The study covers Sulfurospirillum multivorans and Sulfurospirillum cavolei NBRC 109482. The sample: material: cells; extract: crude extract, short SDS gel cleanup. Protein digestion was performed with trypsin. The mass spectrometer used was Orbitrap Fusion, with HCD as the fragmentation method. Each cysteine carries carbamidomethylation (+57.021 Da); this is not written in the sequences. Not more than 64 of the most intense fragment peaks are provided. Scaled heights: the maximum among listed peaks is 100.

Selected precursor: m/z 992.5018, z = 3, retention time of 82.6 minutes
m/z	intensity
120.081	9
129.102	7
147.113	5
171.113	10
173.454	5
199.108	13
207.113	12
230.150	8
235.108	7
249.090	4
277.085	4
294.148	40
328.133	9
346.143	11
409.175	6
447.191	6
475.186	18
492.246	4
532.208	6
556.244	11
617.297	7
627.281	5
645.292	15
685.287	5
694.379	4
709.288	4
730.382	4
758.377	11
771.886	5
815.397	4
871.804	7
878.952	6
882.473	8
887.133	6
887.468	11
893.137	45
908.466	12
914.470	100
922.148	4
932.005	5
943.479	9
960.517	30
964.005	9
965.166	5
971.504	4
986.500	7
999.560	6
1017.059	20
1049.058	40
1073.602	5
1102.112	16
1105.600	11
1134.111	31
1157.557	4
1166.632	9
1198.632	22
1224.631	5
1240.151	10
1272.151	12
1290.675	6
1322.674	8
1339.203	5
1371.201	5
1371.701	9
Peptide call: FSPTM(+15.99)EGLLGVATLATGRPVYLEFDM(+15.99)K
Assignment confidence: 99%
Chemical formula: C134H211N31O41S2
Monoisotopic mass: 2974.4820 Da
Protein match: Aldehyde oxidoreductase (SMUL_2101, A0AA86AMD8)
Protein positions: 424-450
Organism: Sulfurospirillum multivorans
Measured neutral mass: 2974.484 Da
Stretches of unproven order: L9-G10, T13-L14, A15-R18, P19-L22
Matched peaks:
ion	m/z
imm F	120.081
y_1-H2O	129.102
y_1	147.113
int GL	171.113
int PT	199.108
a_2	207.113
y_2-CH4SO	230.150
b_2	235.108
int TM(+15.99)	249.090
int M(+15.99)E	277.085
y_2	294.148
int PTM(+15.99)-H2O	328.133
int PTM(+15.99)	346.143
y_3	409.175
int M(+15.99)EGL	447.191
int PTM(+15.99)E	475.186
y_4-CH4SO	492.246
int PTM(+15.99)EG	532.208
y_4	556.244
b_6-CH4SO	645.292
y_5	685.287
b_6	709.288
y_13++	771.886
b_8-CH4SO	815.397
y_15++	878.952
y_16-CH4SO++	882.473
y_16++	914.470
y_17-CH4SO++	932.005
y_26+++	943.479
y_17++	964.005
parent-H2O+++	986.500
y_19-CH4SO++	1017.059
y_19++	1049.058
y_20-CH4SO++	1073.602
y_21-CH4SO++	1102.112
y_20++	1105.600
y_21++	1134.111
y_9	1157.557
y_22-CH4SO++	1166.632
y_22++	1198.632
y_23-CH4SO++	1240.151
y_23++	1272.151
y_24-CH4SO++	1290.675
y_24++	1322.674
y_25-CH4SO++	1339.203
y_25++	1371.201
y_25++ iso1	1371.701